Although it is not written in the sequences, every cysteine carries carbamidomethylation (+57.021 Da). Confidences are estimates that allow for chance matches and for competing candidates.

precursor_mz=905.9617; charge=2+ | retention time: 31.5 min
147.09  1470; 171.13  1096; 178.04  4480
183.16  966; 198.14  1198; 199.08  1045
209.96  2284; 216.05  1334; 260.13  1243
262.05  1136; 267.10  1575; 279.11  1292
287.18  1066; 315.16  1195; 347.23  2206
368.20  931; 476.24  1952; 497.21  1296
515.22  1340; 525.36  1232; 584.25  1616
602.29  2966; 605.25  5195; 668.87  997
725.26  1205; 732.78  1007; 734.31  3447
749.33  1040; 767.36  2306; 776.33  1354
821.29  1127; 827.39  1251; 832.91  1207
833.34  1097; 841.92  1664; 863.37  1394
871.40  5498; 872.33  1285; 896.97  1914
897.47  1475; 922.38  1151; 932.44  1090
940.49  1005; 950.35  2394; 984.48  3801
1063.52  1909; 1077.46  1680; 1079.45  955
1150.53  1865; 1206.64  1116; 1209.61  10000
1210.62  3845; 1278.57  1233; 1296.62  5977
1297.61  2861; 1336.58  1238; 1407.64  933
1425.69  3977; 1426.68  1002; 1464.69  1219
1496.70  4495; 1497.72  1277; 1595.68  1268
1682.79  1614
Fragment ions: 147.09 (y1), 260.13 (y2), 347.23 (y3), 476.24 (y4), 605.25 (y5), 734.31 (y6), 871.40 (y7), 984.48 (y8), 1209.61 (y10), 1296.62 (y11), 1425.69 (y12), 1496.70 (y13), 749.33 (y13++), 1595.68 (y14), 1682.79 (y15), 841.92 (y15++), 216.05 (b2), 315.16 (b3), 515.22 (b5), 602.29 (b6), 827.39 (b8), 940.49 (b9), 1077.46 (b10), 1206.64 (b11), 1464.69 (b13), 732.78 (b13++), 776.33 (b14++), 1278.57 (y11-H2O), 1407.64 (y12-H2O), 198.14 (b2-H2O), 368.20 (b4-H2O), 497.21 (b5-H2O), 584.25 (b6-H2O), 287.18 (a3), 832.91 (b15++ or y15-H2O++), 896.97 (p-H2O++), 872.33 (y7 13C), 1210.62 (y10 13C), 1297.61 (y11 13C), 1426.68 (y12 13C), 1497.72 (y13 13C)
Proposed sequence: KSVAESPQLHEEESLK
Assignment confidence: near certain, 99%
Next best: none
Monoisotopic mass: 1809.9109 Da | Precursor error: -1.1 ppm | Cleavages seen: 14 of 15 | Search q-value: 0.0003 | Neutral mass: 1809.909 Da

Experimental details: The digestion used trypsin. The experiment used HCD for fragmentation. Fragment masses are of low resolution, good to about 0.5 m/z.